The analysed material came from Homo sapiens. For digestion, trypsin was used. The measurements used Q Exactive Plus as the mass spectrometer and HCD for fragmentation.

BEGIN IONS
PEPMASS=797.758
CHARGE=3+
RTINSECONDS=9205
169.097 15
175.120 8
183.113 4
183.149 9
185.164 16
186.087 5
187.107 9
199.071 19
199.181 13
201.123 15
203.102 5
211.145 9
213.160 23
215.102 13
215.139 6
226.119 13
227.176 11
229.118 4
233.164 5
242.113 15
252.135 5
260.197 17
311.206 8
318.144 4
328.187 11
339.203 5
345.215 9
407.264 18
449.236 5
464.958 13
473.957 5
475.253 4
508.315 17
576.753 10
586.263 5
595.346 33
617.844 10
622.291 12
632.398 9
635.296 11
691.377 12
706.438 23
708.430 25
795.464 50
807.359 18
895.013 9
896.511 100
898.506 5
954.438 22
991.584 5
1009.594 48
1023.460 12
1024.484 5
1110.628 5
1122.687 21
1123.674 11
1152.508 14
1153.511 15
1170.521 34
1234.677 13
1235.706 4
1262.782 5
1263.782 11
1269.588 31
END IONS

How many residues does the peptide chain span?
21 residues long.

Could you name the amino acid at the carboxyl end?
That is lysine (K).

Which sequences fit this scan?
VDLFM[Oxidation]GQFSEVLLTSISTFIK (secure, 99%)

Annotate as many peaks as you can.
m/z 260.20: y2
m/z 407.26: y3
m/z 508.32: y4
m/z 595.35: y5
m/z 708.43: y6
m/z 795.46: y7
m/z 896.51: y8
m/z 1009.59: y9
m/z 1122.69: y10
m/z 215.10: b2
m/z 328.19: b3
m/z 475.25: b4
m/z 622.29: b5
m/z 807.36: b7
m/z 954.44: b8
m/z 1170.52: b10
m/z 1269.59: b11
m/z 991.58: y9-H2O
m/z 1023.46: b9-H2O
m/z 1152.51: b10-H2O
m/z 187.11: a2
m/z 183.11: int. SI-H2O
m/z 185.16: int. VL-CO
m/z 186.09: int. GQ
m/z 199.18: int. LL-CO
m/z 201.12: int. SI
m/z 213.16: int. VL
m/z 215.14: int. LT
m/z 227.18: int. LL
m/z 229.12: int. DL
m/z 449.24: int. ISTF
m/z 1153.51: b10-H2O+i

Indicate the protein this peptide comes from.
Hepatocyte growth factor receptor (MET, P08581), residues 427 to 447.

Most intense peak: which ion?
The identity of the m/z 896.511 peak is y8: the last 8 residues (TSISTFIK), charge 1+.